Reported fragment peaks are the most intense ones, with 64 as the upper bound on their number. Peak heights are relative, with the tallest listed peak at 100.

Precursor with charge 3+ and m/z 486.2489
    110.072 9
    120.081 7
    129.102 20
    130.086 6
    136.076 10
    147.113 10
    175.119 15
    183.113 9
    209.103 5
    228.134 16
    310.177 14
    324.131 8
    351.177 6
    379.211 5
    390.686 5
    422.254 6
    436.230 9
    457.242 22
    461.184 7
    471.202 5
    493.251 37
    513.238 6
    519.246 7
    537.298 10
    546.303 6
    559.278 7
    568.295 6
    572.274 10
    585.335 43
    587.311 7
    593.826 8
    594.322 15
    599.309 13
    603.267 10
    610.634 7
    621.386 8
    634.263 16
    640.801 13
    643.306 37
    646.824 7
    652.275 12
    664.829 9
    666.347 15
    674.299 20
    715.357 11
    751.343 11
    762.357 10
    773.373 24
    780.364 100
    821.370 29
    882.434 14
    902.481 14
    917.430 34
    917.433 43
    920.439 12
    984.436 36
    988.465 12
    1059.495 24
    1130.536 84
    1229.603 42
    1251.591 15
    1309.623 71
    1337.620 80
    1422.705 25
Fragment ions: y1 +K = 147.11, y2 +Y = 310.18, y3 +F = 457.24, y4 +D = 572.27, y5 +A = 643.31, y6 +H = 780.36, y6^2 = 390.69, y7 +H = 917.43, y8 +A = 988.47, y9 +A = 1059.50, y10 +A = 1130.54, y11 +V = 1229.60, y12^2 +V = 664.83, b3 +GAV = 228.13, y1-H2O = 129.10, y1-NH3 = 130.09, y6-H2O = 762.36, internal HAD = 324.13, internal AAAH = 351.18, imm H = 110.07, imm F = 120.08, imm Y = 136.08
Matches:
* GAVVAAAHHADFYK (99%)
PTMs: none | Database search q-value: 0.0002 | Protein match: Uncharacterized protein (CHLRE_06g278169v5, A8J927) | Protein's organism: Chlamydomonas reinhardtii | Observed mass: 1455.725 Da | Order not shown by the fragments: G1-A2

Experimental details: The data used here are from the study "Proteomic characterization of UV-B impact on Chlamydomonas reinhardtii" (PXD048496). Species sampled: Chlamydomonas reinhardtii. Cells disrupted with glass beads; membrane-enriched pellet solubilized in SDS/Laemmli, stacked in NuPAGE gel, in-gel trypsin digestion; nanoLC-MS/MS on a C18 column with 120-min gradient, Q Exactive HF, label-free. The sample: material: cells, membrane-enriched pellet; treatment: UV-B; time: 16 h; medium: High Salt Medium. Digestion was done with trypsin. Run on Q Exactive HF.